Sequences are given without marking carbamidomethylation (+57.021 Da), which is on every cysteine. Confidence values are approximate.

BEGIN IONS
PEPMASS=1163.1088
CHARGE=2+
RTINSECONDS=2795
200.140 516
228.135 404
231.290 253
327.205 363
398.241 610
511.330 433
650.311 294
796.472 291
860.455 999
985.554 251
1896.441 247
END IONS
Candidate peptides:
* NIVALIIDSDYTFPLM[Oxidation]ENIK (very likely, 90%)
PTMs: oxidation on M16; Formula: C106H169N23O33S; Error: +2.4 ppm; Explained intensity: 78%; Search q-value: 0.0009; Precursor neutral mass: 2324.203 Da; Order taken from the database: N1-I2, I6-F13, P14-L15, M16-K20
Labelled peaks:
a2: 200.140
b2: 228.135
b3: 327.205
b4: 398.241
b5: 511.330
y5: 650.311
y7: 860.455

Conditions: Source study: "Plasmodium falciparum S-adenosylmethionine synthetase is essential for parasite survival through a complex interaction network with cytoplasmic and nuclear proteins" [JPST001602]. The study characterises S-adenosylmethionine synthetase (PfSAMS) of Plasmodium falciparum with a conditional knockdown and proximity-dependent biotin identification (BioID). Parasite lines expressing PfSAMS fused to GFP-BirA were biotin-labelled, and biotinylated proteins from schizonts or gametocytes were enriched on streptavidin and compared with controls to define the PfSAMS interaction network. Experimental condition: organism: Plasmodium falciparum; strain: NF54; extract: streptavidin pull-down of biotinylated proteins; method: nanoLC-MS/MS Orbitrap Exploris 480 DDA positive mode. For digestion, trypsin was used. Ion dissociation was performed by HCD.